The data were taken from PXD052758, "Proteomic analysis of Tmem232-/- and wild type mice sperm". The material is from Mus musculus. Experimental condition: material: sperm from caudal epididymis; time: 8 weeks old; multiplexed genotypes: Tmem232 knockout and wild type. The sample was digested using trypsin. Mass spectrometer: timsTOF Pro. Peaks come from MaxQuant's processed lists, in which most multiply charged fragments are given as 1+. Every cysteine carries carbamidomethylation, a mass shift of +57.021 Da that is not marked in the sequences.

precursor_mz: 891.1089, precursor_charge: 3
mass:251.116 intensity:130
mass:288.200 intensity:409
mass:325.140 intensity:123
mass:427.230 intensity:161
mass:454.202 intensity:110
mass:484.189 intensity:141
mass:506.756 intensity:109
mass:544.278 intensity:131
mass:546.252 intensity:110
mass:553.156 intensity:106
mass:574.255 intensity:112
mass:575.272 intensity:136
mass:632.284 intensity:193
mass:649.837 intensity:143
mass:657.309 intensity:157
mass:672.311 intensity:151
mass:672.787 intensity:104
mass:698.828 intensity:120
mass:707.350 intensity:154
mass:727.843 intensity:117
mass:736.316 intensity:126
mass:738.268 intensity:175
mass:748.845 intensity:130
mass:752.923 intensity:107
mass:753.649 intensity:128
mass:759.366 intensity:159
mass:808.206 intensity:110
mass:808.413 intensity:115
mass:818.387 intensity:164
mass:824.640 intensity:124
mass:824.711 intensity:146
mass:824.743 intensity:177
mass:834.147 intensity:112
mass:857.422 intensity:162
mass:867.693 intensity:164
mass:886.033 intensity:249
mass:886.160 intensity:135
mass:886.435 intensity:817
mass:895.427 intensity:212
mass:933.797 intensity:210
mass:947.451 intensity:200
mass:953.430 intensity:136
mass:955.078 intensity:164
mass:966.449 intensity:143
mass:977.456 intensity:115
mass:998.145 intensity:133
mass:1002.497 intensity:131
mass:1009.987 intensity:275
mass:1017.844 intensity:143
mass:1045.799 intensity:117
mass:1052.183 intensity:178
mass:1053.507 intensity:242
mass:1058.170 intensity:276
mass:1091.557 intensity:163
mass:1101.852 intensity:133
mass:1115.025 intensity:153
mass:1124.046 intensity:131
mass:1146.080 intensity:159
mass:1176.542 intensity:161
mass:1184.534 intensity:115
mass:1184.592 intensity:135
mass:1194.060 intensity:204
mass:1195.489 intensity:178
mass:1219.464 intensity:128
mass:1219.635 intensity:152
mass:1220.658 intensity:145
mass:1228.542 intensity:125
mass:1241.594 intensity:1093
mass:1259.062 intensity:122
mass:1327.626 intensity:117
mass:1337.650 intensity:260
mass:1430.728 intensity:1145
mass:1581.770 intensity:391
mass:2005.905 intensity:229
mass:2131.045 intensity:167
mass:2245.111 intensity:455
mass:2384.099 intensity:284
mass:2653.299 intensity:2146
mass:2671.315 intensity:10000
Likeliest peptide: QAQVNLTVVDKPDPPAGTPCASDIR plus a sodium ion in place of a proton (+21.982 Da), site not determined - doubtful, 35%
Annotation: 288.200: y2, 427.230: b4, 544.278: y5-NH3, 649.837: b12-NH3++, 707.350: b13-NH3++, 818.387: y7, 824.743: y23+++, 1241.594: y12, 1430.728: b13, 1581.770: y15, 2131.045: y20, 2245.111: y21, 2384.099: b23, 2671.315: prec